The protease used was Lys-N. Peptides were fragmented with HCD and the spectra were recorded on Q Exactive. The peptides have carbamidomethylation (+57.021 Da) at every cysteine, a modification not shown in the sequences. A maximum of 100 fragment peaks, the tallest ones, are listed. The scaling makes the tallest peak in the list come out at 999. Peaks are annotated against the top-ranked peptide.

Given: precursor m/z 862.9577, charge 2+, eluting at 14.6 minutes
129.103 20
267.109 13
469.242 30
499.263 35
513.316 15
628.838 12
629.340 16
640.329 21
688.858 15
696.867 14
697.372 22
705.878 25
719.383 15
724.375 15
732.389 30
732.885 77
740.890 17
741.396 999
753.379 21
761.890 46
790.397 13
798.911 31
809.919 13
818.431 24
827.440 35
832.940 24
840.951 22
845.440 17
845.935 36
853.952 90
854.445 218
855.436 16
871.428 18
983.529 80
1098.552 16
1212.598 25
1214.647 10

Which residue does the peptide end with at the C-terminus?
Alanine, symbol A.

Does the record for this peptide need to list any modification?
No, none.

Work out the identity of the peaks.
469.242 -> y4+; 983.529 -> y8+; 1098.552 -> y9+ +D; 1212.598 -> y10+ +N; 741.396 -> y12++ +LR; 798.911 -> y13++ +D; 513.316 -> b4+; 871.428 -> b7+ +NDE; 628.838 -> b10++ +KTR; 697.372 -> b11++ +H; 761.890 -> b12++ +E; 818.431 -> b13++ +L; 732.389 -> y12-H2O++; 732.885 -> y12-NH3++; 790.397 -> y13-NH3++; 724.375 -> b6-H2O+; 688.858 -> b11-NH3++; 753.379 -> b12-NH3++; 809.919 -> b13-NH3++; 853.952 -> precursor-H2O++; 854.445 -> precursor-NH3++; 267.109 -> int HE; 499.263 -> int DLRN; 629.340 -> b10++ isotope

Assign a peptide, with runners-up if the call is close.
KDLRNDEKTRHELA
Match probability: 0.99
Could also be: none found

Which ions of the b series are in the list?
b4, b7, b10, b11, b12 and b13.

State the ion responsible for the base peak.
At m/z 741.396 the ion is y12++, which denotes the last 12 residues (LRNDEKTRHELA), charge 2+.

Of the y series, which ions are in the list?
y4, y8, y9, y10, y12 and y13.

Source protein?
Ras-like GTP-binding protein Rho1 (BOX15_Mlig007467g1, A0A267DTU9), residues 121 to 134 (other genes whose proteins hold it: 5).